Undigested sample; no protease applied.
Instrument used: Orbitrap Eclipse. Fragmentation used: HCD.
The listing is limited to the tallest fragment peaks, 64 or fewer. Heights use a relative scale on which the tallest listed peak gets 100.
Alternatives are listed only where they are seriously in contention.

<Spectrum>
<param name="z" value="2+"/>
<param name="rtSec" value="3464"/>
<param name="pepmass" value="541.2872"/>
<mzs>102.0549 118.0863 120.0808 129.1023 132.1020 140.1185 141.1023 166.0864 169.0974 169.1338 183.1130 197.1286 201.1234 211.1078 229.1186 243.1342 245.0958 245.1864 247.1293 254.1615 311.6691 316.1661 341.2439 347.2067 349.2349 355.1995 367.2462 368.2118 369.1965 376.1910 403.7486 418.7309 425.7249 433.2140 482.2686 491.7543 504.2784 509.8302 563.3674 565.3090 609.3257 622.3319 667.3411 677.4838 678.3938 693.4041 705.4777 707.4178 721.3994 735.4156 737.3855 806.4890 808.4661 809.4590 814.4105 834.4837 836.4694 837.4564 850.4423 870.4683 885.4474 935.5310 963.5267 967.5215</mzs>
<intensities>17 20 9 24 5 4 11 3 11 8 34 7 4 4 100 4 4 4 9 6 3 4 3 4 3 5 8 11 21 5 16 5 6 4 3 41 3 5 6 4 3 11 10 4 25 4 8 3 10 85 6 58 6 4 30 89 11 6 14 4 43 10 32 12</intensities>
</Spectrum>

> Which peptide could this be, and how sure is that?
1. VPAFYRETV: 99%

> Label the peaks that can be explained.
E immonium 102.0549 | y1 118.0863 | F immonium 120.0808 | a2 169.1338 | b2 197.1286 | y2-H2O 201.1234 | y8^2 491.7543 | y4 504.2784 | y5 667.3411 | y6 814.4105 | y7 885.4474